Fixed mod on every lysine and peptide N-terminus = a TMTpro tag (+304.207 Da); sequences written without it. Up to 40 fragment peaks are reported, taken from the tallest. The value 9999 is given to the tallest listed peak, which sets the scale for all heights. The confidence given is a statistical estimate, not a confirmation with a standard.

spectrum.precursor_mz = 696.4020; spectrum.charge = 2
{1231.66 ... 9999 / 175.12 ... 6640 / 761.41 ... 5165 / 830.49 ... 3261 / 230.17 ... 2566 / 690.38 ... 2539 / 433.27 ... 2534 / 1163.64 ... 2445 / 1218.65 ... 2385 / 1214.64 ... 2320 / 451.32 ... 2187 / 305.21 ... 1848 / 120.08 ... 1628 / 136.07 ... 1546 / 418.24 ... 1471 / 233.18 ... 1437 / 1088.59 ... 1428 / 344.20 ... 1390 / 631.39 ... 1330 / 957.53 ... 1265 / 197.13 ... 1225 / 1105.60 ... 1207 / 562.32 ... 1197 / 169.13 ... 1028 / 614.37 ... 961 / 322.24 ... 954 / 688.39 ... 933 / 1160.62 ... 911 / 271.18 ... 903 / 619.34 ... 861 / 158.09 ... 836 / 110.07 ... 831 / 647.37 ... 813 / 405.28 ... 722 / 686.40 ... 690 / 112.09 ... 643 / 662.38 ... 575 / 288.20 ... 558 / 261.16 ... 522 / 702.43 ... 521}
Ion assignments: 112.09 imm R-NH3, 120.08 imm F, 158.09 y1-NH3, 169.13 internal PV-CO, 175.12 y1, 197.13 internal PV, 261.16 internal FI, 271.18 y2-NH3, 288.20 y2, 305.21 cleaved tag, 344.20 internal PVF, 405.28 a1, 418.24 y3-NH3, 433.27 b1, 562.32 b2, 614.37 y5-NH3, 619.34 b3, 631.39 y5, 662.38 a4, 690.38 b4, 702.43 y6, 761.41 b5, 830.49 y8, 957.53 b7
Rank 1: QEGAAPVFIR
Match confidence: 0.99
Modifications: only the fixed ones
Backbone bonds with an ion: 8 of 9
Species: Mus musculus
Order taken from the database: P6-V7

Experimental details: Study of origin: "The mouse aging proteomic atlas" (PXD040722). Material from Mus musculus was analysed. Recorded for this sample: strain: C57BL/6J; genotype: wild type; mixed in run: ages 6, 15, 24 and 30 months. Digestion of the proteins employed trypsin. Spectrometer: Orbitrap Fusion Lumos.